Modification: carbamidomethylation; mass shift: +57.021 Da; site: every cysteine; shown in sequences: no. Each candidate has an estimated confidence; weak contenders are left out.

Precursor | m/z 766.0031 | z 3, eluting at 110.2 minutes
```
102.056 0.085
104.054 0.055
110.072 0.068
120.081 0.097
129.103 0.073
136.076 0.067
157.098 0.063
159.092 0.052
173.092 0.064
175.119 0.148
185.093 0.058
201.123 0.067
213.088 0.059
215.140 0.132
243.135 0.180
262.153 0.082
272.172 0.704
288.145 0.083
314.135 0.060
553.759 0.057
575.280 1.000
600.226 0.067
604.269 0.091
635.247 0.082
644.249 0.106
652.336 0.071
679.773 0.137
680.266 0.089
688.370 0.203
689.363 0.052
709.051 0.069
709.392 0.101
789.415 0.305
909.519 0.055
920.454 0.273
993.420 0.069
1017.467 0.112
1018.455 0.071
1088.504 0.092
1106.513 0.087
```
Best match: DDGPSQSESATETAMTLPSESR
Confidence in the match: high, 90%
Modified residues: none
Chemical formula: C90H146N26O42S
Error: +2.9 ppm
Matched intensity: 50%
Protein match: Leucine-rich repeat-containing protein 40 (LRRC40, Q9H9A6)
Protein positions: 371-392
Taxon: Homo sapiens
Residues the ladder does not order: D1-Q6, S7-A14, P18-E20
Labelled peaks: immonium E (102.056); immonium M (104.054); int(PS-CO) (157.098); int(AT) (173.092); y1+ (175.119); int(PS) (185.093); int(TL) (215.140); y2+ (262.153); y5++ (288.145); int(PSE) (314.135); y5+ (575.280); b6+ (600.226); y6+ (688.370); y7+ (789.415); y8+ (920.454)

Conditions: The sample comes from Homo sapiens. Enzyme used for proteolysis: trypsin. Fragmentation method: HCD.